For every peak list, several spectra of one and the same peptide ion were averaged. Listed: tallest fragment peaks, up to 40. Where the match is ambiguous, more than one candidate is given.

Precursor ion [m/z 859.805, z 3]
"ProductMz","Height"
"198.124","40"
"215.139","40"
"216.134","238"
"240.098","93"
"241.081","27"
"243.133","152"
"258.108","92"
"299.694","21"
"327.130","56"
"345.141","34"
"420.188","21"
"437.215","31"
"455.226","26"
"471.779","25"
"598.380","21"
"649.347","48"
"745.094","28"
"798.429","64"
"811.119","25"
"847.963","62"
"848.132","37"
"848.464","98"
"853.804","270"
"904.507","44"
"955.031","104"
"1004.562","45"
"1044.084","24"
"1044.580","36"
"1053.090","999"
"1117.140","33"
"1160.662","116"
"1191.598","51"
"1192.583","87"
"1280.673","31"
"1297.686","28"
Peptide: EQSKPVTIVGLQPEEGSSIPGIRR [90%]
Chemical formula: C111H189N33O37; Share of listed intensity explained: 86%; Order taken from the database: E1-Q2, G10-Q12, P13-E15, G16-I19, P20-R24
Fragment matches: internal SK-H2O at 198.124 | internal TI at 215.139 | internal SK at 216.134 | b2-H2O at 240.098 | b2-NH3 at 241.081 | b2 at 258.108 | y5++ at 299.694 | b3-H2O at 327.130 | b3 at 345.141 | b4-H2O at 455.226 | y9++ at 471.779 | y5 at 598.380 | y12++ at 649.347 | y21+++ at 745.094 | y15++ at 798.429 | y16++ at 847.963 | y16++ M+1 at 848.464 | prec-H2O+++ at 853.804 | y17++ at 904.507 | y18++ at 955.031 | y19++ at 1004.562 | y20-H2O++ at 1044.084 | y20-NH3++ at 1044.580 | y20++ at 1053.090 | y21++ at 1117.140 | y22++ at 1160.662 | y12 at 1297.686

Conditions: Species of origin: Escherichia coli. The data were collected using HCD fragmentation.